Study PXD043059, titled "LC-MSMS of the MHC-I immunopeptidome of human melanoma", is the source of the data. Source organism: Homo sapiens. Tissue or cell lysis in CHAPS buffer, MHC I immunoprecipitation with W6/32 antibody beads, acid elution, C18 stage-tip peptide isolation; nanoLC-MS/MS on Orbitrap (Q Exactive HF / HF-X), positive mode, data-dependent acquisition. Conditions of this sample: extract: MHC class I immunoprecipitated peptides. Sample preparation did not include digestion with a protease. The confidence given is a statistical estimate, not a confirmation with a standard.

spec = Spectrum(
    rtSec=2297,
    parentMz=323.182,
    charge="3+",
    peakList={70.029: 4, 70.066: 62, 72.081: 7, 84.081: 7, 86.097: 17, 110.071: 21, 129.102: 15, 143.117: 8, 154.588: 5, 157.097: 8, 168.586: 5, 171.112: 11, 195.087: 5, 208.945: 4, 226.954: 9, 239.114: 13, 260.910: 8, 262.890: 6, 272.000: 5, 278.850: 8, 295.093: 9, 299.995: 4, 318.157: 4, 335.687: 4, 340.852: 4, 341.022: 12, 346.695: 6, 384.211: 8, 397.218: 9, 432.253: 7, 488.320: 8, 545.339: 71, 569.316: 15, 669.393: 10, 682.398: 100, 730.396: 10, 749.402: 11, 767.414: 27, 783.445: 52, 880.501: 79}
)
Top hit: SPTHGLRSL - 98%
Chemical formula: C41H70N14O13
Intensity explained: 69%
Backbone bonds with an ion: 6 of 8
Order not shown by the fragments: L6-R7, S8-L9
Peaks accounted for: immonium P = 70.066; immonium L/I = 86.097; immonium H = 110.071; GL-CO internal = 143.117; a2 = 157.097; GL internal = 171.112; HG internal = 195.087; TH internal = 239.114; y4 = 488.320; y5 = 545.339; y6 = 682.398; b7 = 749.402; y7 = 783.445; y8 = 880.501